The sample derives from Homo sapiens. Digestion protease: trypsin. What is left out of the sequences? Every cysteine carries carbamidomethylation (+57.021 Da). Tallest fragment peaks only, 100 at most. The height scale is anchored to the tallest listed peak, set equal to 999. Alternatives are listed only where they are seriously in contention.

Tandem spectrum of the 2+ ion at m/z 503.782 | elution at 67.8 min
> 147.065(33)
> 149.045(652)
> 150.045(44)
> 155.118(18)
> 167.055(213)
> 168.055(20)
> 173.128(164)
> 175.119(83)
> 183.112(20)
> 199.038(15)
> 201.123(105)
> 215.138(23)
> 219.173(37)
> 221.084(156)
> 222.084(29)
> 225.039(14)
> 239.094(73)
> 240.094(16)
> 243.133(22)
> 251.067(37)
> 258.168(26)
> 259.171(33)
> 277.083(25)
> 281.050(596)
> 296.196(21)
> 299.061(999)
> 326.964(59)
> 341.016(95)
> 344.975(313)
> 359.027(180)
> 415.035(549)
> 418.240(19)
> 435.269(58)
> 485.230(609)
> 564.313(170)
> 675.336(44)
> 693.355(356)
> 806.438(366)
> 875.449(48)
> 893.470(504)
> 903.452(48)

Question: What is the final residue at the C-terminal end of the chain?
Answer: Arginine (R)

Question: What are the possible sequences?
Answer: LSLEEFIR [99%]

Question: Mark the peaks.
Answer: y1 (175.119) | y3 (435.269) | y4 (564.313) | y5 (693.355) | y6 (806.438) | y7 (893.470) | b2 (201.123) | y3-NH3 (418.240) | b2-H2O (183.112) | b3-H2O (296.196) | a2 (173.128)

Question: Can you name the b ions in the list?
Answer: b2.

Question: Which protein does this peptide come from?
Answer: Neuron-specific calcium-binding protein hippocalcin (HPCA, P84074), residues 164 to 171; number of other genes with the same peptide: 2.